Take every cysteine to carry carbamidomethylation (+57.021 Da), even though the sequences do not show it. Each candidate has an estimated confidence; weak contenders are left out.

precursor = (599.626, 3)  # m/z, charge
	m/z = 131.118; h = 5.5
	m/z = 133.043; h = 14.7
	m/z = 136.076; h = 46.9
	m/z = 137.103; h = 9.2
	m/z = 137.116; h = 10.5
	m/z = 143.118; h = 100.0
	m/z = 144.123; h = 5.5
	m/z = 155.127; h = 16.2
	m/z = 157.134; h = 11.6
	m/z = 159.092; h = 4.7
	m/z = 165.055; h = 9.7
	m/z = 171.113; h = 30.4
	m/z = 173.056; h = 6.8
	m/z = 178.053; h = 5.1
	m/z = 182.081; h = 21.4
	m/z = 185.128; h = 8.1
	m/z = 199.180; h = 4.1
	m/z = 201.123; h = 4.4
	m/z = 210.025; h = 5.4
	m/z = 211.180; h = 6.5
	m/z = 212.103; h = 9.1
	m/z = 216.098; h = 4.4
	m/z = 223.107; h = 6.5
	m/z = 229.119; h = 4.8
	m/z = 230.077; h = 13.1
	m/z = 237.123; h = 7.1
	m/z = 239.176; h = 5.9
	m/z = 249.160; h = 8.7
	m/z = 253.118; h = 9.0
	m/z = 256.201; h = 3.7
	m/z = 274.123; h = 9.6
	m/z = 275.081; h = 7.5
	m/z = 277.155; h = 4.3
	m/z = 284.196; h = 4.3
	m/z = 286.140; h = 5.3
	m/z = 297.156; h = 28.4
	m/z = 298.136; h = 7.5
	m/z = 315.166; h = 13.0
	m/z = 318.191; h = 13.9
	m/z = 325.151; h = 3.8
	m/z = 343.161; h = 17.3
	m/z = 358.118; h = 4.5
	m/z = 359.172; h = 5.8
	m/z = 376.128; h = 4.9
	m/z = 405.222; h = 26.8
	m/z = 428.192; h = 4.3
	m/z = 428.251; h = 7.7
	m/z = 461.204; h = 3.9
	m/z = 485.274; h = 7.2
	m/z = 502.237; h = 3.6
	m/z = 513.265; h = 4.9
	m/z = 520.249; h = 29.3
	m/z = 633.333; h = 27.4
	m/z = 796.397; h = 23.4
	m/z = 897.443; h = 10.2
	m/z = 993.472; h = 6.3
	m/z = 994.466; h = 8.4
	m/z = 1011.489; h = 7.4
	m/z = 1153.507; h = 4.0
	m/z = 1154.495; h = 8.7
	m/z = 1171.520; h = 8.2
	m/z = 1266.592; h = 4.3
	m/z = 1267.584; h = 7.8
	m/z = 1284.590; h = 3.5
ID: AVGDGILCNTYIDSYK(+8.01)
Assignment confidence: very high, 99%
Modified residues: a heavy SILAC label on K16 | Intensity explained: 74% | Bond coverage: 12 of 15 | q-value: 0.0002 | From protein: Programmed cell death protein 4 (PDCD4, Q53EL6) | Residues: 268-283
Matched peaks: a2 143.118 | immonium Y 136.076 | b2 171.113 | y4 520.249 | y5 633.333 | y3 405.222 | y6 796.397 | b4 343.161 | y1 155.127 | immonium C(cam) 133.043 | y2 318.191 | internal GDG 230.077 | a4 315.166 | y1-H2O 137.116 | y7 897.443 | internal LC 274.123 | internal YI-CO 249.160 | y9-NH3 1154.495 | y8-NH3 994.466 | y9 1171.520 | y10-NH3 1267.584 | internal CN 275.081 | y8 1011.489 | a6 485.274 | internal GD 173.056 | y8-H2O 993.472 | a2 isotope 144.123 | internal DGI 286.140 | b6 513.265 | internal CNT 376.128 | internal ID 229.119 | internal CNT-H2O 358.118 | internal ID-CO 201.123 | internal NT 216.098 | y10-H2O 1266.592 | internal GIL 284.196 | internal YI 277.155 | y9-H2O 1153.507 | b4-H2O 325.151 | y4-H2O 502.237 | y10 1284.590

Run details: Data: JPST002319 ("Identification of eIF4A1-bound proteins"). The sample under study is from Homo sapiens. SILAC labelling (light naive, heavy SBP-eIF4A1); streptavidin pulldown from lysates; pulldowns pooled; LC-MS/MS on Q Exactive. Proteolysis was carried out with trypsin. Measured on Q Exactive.